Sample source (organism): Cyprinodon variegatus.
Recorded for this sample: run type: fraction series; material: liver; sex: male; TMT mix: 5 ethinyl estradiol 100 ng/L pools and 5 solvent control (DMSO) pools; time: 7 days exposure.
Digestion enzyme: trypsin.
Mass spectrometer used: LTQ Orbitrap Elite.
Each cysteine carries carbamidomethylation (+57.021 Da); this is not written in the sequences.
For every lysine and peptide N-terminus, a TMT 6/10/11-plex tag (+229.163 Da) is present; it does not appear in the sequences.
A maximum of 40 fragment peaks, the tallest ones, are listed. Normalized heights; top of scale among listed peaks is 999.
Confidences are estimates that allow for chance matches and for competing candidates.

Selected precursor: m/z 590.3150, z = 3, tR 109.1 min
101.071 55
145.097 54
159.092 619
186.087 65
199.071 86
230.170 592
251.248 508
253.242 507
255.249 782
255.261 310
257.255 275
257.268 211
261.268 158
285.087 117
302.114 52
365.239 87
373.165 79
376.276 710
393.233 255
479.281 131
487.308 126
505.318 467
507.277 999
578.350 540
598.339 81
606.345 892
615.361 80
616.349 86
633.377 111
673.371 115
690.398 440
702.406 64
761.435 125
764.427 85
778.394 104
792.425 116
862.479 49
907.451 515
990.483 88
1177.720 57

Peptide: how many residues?
Residues: 11.

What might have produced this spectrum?
YNVWDTAGQEK, probability 99%

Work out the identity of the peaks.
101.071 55 imm. Q
145.097 54 none
159.092 619 imm. W
186.087 65 internal-GQ
199.071 86 none
230.170 592 cleaved tag
251.248 508 none
253.242 507 none
255.249 782 none
255.261 310 none
257.255 275 none
257.268 211 none
261.268 158 none
285.087 117 none
302.114 52 internal-WD
365.239 87 a1
373.165 79 none
376.276 710 y1
393.233 255 b1
479.281 131 a2
487.308 126 y2-H2O
505.318 467 y2
507.277 999 b2
578.350 540 a3
598.339 81 none
606.345 892 b3
615.361 80 y3-H2O
616.349 86 y3-NH3
633.377 111 y3
673.371 115 y4-NH3
690.398 440 y4
702.406 64 none
761.435 125 y5
764.427 85 a4
778.394 104 none
792.425 116 b4
862.479 49 y6
907.451 515 b5
990.483 88 b6-H2O
1177.720 57 none

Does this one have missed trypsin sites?
No missed sites.

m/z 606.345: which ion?
Ion b3 is the peak at m/z 606.345: the first 3 residues (YNV), charge 1+.

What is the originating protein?
GTP-binding nuclear protein Ran (A0A3Q2DE94), residues 64 to 74.

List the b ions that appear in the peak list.
b1, b2, b3, b4 and b5.